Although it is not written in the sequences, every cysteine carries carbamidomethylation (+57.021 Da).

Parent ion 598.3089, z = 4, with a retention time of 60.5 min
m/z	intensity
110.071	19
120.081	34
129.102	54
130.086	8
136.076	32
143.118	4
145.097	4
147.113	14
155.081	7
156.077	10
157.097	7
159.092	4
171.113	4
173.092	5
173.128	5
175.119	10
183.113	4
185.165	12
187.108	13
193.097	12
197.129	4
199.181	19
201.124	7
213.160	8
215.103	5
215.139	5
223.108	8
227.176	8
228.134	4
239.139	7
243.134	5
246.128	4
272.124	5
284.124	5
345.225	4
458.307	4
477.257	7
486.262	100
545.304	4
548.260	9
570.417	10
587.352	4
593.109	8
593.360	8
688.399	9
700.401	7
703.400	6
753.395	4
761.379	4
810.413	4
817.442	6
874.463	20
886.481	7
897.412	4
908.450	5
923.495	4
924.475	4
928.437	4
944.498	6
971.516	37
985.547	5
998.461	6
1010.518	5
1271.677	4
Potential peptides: {"GVDVTAEVNPHHLLFTDEAVAR": 0.99}
Chemical formula: C105H164N30O34; Precursor error: +1.6 ppm; Explained intensity: 25%; Backbone bonds with an ion: 12 of 21; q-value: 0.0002; Observed mass: 2389.206 Da
Peak labels: 175.119 -> y1, 345.225 -> y3, 545.304 -> y5, 761.379 -> y7, 908.450 -> y8, 1271.677 -> y11, 753.395 -> y13 2+, 810.413 -> y14 2+, 924.475 -> y16 2+, 1010.518 -> y18 2+, 157.097 -> b2, 272.124 -> b3, 129.102 -> a2, 110.071 -> imm H, 120.081 -> imm F

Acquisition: enzyme=trypsin. Spectra from Orbitrap Exploris 480, fragmentation method HCD.